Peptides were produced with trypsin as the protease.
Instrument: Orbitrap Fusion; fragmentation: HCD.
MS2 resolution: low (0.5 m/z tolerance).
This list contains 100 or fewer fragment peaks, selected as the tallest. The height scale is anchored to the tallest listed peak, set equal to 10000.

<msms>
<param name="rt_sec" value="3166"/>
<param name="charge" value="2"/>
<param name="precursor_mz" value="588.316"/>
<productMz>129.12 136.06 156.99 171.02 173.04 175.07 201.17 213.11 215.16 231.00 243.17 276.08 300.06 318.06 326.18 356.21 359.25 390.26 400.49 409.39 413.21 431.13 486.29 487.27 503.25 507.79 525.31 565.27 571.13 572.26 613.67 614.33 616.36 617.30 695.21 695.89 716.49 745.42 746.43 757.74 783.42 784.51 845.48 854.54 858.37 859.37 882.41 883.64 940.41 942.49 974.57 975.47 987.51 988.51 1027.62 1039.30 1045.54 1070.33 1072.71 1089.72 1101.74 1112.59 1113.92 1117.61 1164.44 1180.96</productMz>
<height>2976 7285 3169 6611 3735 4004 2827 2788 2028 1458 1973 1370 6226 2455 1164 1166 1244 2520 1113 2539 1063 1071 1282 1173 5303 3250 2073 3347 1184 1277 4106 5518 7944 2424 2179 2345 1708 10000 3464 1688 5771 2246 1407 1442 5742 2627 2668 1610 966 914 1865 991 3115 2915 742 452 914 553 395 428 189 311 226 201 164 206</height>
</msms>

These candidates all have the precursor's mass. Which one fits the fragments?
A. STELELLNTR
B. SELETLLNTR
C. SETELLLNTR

Option A: STELELLNTR.

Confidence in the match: 99%
Annotation: 175.07 (y1+) | 276.08 (y2+) | 390.26 (y3+) | 503.25 (y4+) | 616.36 (y5+) | 745.42 (y6+) | 858.37 (y7+) | 987.51 (y8+) | 318.06 (b3+) | 431.13 (b4+) | 156.99 (y1-H2O+) | 171.02 (b2-H2O+) | 300.06 (b3-H2O+) | 413.21 (b4-H2O+) | 882.41 (b8-H2O+) | 617.30 (y5+ isotope) | 746.43 (y6+ isotope) | 859.37 (y7+ isotope)